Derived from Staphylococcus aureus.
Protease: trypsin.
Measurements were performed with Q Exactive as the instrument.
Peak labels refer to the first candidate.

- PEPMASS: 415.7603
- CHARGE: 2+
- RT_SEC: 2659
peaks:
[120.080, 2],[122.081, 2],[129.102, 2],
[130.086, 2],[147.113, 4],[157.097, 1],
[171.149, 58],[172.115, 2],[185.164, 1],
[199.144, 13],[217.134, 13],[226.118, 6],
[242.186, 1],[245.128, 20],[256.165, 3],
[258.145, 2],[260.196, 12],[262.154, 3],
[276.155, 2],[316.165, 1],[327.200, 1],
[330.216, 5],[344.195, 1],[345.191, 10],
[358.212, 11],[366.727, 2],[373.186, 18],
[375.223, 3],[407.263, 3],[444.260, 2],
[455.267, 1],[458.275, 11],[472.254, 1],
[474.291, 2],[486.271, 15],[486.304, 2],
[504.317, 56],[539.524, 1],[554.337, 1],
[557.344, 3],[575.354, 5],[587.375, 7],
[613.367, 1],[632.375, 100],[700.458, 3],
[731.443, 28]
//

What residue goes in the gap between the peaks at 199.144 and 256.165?
A gap of 57.021 fits glycine (G), residue mass 57.021.

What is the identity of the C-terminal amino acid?
That is lysine (K).

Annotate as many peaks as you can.
147.113: y1 +K, 260.196: y2 +I, 407.263: y3 +F, 504.317: y4 +P, 575.354: y5 +A, 632.375: y6 +G, 731.443: y7 +V, 199.144: b2 +VV, 256.165: b3 +G, 327.200: b4 +A, 129.102: y1-H2O, 130.086: y1-NH3, 242.186: y2-H2O, 486.304: y4-H2O, 171.149: a2, 157.097: internal-VG, 217.134: internal-PF-CO, 226.118: internal-GAP, 245.128: internal-PF, 316.165: internal-APF, 358.212: internal-PFI, 373.186: internal-GAPF, 120.080: imm F

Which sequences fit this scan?
VVGAPFIK [very strong]
Another precursor seems to contribute: MLLVVEK (2+, m/z 416.25): 276.155: y2, 375.223: y3, 474.291: y4, 587.375: y5, 700.458: y6